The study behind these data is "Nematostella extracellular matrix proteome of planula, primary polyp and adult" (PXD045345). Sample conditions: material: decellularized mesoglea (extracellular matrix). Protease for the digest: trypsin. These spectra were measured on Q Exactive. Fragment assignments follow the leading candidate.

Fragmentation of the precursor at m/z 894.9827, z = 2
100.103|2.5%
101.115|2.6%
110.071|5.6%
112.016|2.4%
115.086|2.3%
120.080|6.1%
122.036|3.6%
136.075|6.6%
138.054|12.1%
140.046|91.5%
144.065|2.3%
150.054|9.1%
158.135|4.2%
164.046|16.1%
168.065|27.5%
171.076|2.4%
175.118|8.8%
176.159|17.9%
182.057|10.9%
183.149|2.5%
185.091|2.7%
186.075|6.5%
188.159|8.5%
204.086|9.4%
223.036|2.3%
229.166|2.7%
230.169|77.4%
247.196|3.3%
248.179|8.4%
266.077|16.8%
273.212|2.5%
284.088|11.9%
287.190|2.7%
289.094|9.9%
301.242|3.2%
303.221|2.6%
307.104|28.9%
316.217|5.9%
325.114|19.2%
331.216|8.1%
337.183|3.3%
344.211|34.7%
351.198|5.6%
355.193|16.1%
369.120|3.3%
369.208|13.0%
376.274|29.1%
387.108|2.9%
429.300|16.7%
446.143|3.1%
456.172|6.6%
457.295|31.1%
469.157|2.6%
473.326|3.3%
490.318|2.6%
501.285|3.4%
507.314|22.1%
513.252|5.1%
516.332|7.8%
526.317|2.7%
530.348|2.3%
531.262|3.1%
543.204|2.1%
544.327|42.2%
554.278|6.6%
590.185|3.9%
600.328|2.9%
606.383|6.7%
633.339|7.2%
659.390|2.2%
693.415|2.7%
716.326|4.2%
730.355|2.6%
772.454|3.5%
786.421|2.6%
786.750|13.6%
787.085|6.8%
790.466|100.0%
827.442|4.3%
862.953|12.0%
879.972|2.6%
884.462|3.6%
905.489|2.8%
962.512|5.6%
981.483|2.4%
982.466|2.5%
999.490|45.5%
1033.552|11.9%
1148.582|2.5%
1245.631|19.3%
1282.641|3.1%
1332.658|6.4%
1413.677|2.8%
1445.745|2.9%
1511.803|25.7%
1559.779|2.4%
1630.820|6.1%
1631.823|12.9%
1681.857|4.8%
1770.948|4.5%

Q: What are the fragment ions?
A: 376.27: y1 +K[TMT6plex], 507.31: y2 +M, 606.38: y3 +V, 693.42: y4 +S, 790.47: y5 +P, 905.49: y6 +D, 962.51: y7 +G, 1033.55: y8 +A, 1148.58: y9 +D, 1245.63: y10 +P, 1332.66: y11 +S, 1445.75: y12 +L, 344.21: b1 +[TMT6plex]-N, 457.30: b2 +L, 544.33: b3 +S, 827.44: b6 +PDA, 884.46: b7 +G, 999.49: b8 +D, 1282.64: b11 +PSV, 1413.68: b12 +M, 772.45: y5-18, 526.32: b3-18, 981.48: b8-18, 982.47: b8-17, 316.22: a1, 429.30: a2, 516.33: a3, 456.17: internal-PDAGD, 230.17: whole tag

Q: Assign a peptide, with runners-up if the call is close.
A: [TMT6plex]-NLSPDAGDPSVMK[TMT6plex]
Conf.: 99%

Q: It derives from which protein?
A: Mitotic spindle assembly checkpoint protein MAD1 (NEMVEDRAFT_v1g237019, A7S876), residues 374 to 386; it is shared, with other genes numbering 1.

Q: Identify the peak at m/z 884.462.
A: m/z 884.462 = b7; the first 7 residues (NLSPDAG), charge 1+.

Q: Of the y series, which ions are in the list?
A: y1, y2, y3, y4, y5, y6, y7, y8, y9, y10, y11 and y12.

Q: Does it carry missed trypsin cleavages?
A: None were missed.